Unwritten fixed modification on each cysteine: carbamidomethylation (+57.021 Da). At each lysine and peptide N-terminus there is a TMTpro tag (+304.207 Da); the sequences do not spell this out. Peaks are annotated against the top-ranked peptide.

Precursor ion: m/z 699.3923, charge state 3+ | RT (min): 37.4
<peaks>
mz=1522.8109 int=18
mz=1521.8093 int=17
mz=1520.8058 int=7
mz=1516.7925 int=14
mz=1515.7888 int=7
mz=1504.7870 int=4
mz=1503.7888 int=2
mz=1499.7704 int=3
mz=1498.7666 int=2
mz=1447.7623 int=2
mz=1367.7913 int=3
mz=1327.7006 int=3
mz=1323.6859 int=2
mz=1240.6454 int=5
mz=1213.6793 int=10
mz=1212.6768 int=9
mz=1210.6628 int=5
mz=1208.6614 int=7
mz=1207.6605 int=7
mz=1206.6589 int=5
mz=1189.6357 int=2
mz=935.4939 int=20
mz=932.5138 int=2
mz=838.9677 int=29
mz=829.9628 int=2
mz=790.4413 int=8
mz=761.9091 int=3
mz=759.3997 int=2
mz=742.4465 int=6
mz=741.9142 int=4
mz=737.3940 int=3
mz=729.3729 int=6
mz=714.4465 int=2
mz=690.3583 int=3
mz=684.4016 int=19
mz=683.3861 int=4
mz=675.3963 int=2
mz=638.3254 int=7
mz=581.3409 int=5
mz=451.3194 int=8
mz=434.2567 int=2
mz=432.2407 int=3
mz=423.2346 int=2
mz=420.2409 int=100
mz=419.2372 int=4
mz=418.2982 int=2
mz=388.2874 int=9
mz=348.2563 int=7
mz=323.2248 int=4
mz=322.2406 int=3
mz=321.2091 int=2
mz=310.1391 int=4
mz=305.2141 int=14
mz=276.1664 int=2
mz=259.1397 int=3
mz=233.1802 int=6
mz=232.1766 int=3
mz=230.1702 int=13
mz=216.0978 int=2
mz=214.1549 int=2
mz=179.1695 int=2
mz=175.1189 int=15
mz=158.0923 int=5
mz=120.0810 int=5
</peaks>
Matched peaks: 175.1189 (y1 +R), 276.1664 (y2 +T), 423.2346 (y3 +F), 638.3254 (y5 +SQ), 737.3940 (y6 +V), 935.4939 (y8 +PT), 1367.7913 (y9 +K), 684.4016 (y9++), 741.9142 (y10++ +D), 790.4413 (y11++ +P), 838.9677 (y12++ +P), 420.2409 (b1 +D), 729.3729 (b4 +PPD), 581.3409 (b5++ +K), 158.0923 (y1-NH3), 259.1397 (y2-NH3), 675.3963 (y9-H2O++), 829.9628 (y12-H2O++), 216.0978 (internal SQ), 310.1391 (internal PPD), 742.4465 (internal PPDK), 120.0810 (Imm-F), 305.2141 (tag ion)
Top candidate: DPPDKPTVSQFTR - confident, 99%
Mods: only the fixed ones; Calculated monoisotopic mass: 2095.1559 Da; Precursor mass error: -0.4 ppm; Explained intensity: 55%; Bond coverage: 10 of 12; From protein: Arginyl-tRNA--protein transferase 1 (Ate1, A0A0G2JX45); Protein positions: 300-312; Taxon: Rattus norvegicus; Precursor neutral mass: 2095.155 Da; Residues the ladder does not order: P6-T7, S9-Q10

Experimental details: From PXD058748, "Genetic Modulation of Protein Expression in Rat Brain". The sample originates from Rattus norvegicus. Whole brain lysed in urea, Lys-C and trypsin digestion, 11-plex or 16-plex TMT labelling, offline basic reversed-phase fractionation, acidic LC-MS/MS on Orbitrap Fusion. Sample conditions: material: whole brain. The digestion used trypsin. Acquisition details: instrument Orbitrap Fusion, fragmentation HCD.